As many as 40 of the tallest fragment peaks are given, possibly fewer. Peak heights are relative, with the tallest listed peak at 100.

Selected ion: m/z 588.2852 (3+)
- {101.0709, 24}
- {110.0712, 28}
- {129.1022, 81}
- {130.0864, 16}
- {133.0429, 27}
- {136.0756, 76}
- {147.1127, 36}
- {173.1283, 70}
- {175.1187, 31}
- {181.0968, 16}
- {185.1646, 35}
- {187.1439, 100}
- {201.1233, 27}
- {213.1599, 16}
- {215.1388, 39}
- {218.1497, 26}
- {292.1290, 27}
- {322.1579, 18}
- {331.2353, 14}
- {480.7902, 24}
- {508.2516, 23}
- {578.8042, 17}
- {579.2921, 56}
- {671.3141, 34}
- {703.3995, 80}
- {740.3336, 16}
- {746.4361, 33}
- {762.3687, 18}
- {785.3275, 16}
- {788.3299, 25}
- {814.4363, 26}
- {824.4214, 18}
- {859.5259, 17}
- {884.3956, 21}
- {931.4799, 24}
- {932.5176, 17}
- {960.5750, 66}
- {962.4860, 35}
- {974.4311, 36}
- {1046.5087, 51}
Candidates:
#1 ALHADYC[+57.0215]TQGSEVIAK | strong
Mods: carbamidomethylation on C7 | Molecular formula: C75H119N21O26S | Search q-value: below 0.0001 | Residues the ladder does not order: A1-D5, C7-Q9, G10-V13
Peak assignments: Q immonium at 101.07; H immonium at 110.07; y1-H2O at 129.10; y1-NH3 at 130.09; C(cam) immonium at 133.04; Y immonium at 136.08; y1 at 147.11; y2-NH3 at 201.12; y2 at 218.15; y3 at 331.24; b5 at 508.25; b6 at 671.31; y7 at 703.40; y8-NH3 at 814.44

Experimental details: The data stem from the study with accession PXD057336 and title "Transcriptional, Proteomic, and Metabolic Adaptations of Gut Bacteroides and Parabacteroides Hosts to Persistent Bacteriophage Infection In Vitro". The enzyme used for digestion was trypsin. MS instrument: Orbitrap Exploris 480 | fragmentation: HCD.